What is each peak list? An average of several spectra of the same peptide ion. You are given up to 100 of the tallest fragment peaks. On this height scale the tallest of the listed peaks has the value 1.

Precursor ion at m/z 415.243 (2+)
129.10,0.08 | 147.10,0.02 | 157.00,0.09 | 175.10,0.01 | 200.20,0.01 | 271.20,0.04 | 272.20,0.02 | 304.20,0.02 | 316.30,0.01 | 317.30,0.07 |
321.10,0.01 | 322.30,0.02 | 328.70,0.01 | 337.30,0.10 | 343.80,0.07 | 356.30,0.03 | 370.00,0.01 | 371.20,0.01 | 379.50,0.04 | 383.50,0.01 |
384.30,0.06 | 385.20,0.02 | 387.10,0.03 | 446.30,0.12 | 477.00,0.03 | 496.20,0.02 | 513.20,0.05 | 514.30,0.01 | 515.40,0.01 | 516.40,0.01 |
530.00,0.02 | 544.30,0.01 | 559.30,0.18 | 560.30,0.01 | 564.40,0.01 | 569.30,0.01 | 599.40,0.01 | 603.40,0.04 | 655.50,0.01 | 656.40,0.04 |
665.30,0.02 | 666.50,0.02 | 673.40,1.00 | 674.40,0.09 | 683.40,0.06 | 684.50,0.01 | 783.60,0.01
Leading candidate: GVNIEGLK, probability 0.99
Calculated mass: 828.4705 Da; Bonds covered: 5 of 7; Species: Escherichia coli
Assigned peaks: a2 or y1-H2O (129.10); y1 (147.10); b2 (157.00); b3 (271.20); y3 (317.30); y6^2+ (337.30); a4 (356.30); b4 (384.30); y4 (446.30); b5-NH3 (496.20); b5 (513.20); b5 13C (514.30); y5 (559.30); y5 13C (560.30); y6-NH3 (656.40); y6 (673.40); y6 13C (674.40); b7 (683.40); b7 13C (684.50)

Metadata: Biological source: Escherichia coli. Fragmentation method: CID. MS2 resolution: low (0.5 m/z tolerance).